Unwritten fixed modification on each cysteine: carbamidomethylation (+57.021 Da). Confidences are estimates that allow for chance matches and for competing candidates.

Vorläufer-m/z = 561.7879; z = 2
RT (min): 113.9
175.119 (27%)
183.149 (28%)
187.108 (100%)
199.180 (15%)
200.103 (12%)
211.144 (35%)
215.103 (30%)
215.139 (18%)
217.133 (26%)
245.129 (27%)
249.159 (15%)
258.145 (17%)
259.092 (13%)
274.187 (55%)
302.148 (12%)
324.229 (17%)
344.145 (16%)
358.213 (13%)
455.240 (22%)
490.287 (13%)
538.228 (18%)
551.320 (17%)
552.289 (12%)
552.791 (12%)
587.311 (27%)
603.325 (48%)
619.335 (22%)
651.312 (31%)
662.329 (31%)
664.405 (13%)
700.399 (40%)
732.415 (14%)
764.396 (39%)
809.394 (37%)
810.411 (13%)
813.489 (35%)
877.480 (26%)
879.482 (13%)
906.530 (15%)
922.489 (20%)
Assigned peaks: 490.287 [y4], 619.335 [y5], 732.415 [y6], 879.482 [y7], 258.145 [y2-18], 552.791 [prec-18^2]
Call: ENFLETLEK
ID confidence: 0.85
Theoretical neutral mass: 1121.5605 Da
Error: +0.7 ppm
Share of listed intensity explained: 9%
Backbone bonds with an ion: 4 of 8
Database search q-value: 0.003
From protein: Putative thiamine-phosphate synthase 2 (thiE2, O67378)
Position in protein: 17-25
Species: Aquifex aeolicus
Precursor neutral mass: 1121.561 Da
Specificity: one end was not made by the enzyme
Stretches of unproven order: E1-N2, T6-K9

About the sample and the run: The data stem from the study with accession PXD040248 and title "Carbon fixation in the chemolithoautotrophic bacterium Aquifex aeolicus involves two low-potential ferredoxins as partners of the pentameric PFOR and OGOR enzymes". Species of origin: Aquifex aeolicus. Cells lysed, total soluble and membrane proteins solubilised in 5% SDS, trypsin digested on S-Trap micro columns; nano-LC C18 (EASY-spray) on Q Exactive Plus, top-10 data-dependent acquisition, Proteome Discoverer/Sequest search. Sample details: strain: VF5; material: cells; medium: SME mineral medium with thiosulfate under H2/CO2; time: late exponential phase; extract: total protein extract (5% SDS), S-Trap digestion. The enzyme used for digestion was trypsin. Fragmentation = HCD.